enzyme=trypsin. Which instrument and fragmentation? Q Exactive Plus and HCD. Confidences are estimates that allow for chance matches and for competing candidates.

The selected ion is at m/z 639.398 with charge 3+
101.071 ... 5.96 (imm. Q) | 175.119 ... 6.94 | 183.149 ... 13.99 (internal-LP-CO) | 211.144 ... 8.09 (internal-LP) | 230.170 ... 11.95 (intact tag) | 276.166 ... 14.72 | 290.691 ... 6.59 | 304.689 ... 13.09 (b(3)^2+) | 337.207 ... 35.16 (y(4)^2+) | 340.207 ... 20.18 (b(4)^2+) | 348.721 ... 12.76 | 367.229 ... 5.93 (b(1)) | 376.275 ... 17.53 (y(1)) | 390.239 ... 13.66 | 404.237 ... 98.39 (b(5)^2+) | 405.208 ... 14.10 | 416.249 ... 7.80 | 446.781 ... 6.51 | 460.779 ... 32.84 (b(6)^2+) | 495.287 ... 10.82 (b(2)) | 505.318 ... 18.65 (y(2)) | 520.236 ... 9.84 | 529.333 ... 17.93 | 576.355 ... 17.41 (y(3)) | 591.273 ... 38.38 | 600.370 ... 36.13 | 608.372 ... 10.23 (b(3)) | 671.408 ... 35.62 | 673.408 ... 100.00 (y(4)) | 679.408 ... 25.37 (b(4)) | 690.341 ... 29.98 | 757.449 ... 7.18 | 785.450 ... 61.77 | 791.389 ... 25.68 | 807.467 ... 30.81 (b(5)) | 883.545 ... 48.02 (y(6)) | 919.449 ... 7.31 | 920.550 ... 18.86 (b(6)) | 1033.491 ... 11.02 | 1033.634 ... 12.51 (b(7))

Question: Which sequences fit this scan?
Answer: [+229.1629]-HQLAQLLPLPAEK[+229.1629]
Conf.: 99%
Further peaks fit a co-eluting peptide: [+229.1629]-WLAANVNQTVADETR/3 at m/z 639.67, with 175.119 y(1), 276.166 y(2), 405.208 y(3), 520.236 y(4), 529.333 b(2), 591.273 y(5), 600.370 b(3), 671.408 b(4), 690.341 y(6), 785.450 b(5), 791.389 y(7), 919.449 y(8), 1033.491 y(9)